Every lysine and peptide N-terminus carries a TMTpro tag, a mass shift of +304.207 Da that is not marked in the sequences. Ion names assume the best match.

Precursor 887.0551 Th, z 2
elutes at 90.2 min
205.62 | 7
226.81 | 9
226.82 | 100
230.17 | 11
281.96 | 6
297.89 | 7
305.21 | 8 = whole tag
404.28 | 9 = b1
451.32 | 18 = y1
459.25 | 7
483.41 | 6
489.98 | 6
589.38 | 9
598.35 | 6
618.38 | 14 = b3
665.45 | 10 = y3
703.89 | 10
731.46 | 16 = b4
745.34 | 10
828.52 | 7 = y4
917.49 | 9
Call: VVDLLTYTIK (very high, 99%)
Modifications: only the fixed ones; Elemental formula: C71[13C]14H143N13[15N]4O22; Monoisotopic mass: 1772.0945 Da; Matched intensity: 29%; Bonds covered: 6 of 9; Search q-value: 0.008; Measured neutral mass: 1772.096 Da

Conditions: The specimen is from Bdellovibrio bacteriovorus HD100. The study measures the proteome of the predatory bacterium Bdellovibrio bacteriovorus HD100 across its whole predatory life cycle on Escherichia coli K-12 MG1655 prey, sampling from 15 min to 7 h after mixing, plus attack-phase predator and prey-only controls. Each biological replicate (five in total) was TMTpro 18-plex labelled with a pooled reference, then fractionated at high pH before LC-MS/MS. Sample conditions: strain: HD100 and K-12 MG1655; material: cell pellet; genotype: wild type; medium: Ca/HEPES buffer. The peptides result from digestion with trypsin. MS used: Orbitrap Fusion Lumos.